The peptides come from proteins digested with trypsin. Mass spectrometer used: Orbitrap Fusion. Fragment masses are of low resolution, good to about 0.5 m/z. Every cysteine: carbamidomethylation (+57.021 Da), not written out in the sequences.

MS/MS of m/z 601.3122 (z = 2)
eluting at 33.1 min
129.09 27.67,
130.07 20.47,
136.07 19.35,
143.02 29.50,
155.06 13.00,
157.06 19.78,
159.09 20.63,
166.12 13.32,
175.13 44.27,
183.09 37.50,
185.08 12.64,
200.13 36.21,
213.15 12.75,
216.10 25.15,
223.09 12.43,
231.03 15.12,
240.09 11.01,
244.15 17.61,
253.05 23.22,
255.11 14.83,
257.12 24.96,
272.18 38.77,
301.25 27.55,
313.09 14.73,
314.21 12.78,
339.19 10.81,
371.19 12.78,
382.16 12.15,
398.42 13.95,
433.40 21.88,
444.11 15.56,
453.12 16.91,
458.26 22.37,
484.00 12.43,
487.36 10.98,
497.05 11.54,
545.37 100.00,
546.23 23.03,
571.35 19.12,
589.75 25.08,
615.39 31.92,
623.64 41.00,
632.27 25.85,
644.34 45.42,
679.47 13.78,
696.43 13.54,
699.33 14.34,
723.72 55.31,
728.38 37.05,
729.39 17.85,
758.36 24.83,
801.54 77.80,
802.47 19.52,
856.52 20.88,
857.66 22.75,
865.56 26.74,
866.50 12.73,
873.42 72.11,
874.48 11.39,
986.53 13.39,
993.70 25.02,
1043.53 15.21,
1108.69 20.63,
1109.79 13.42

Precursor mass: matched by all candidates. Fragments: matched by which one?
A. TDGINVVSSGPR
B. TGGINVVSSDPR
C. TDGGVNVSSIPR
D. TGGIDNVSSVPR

D, that is, TGGIDNVSSVPR.

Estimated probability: 99%
Peak identities: y1-H2O+ = 157.06; b2+ = 159.09; y1+ = 175.13; b3+ = 216.10; y2-NH3+ = 255.11; y2+ = 272.18; a4+ = 301.25; y3+ = 371.19; b5+ = 444.11; y4+ = 458.26; y5+ = 545.37; y5+ isotope = 546.23; y6+ = 644.34; y7+ = 758.36; y8+ = 873.42; y8+ isotope = 874.48; y9+ = 986.53; y10+ = 1043.53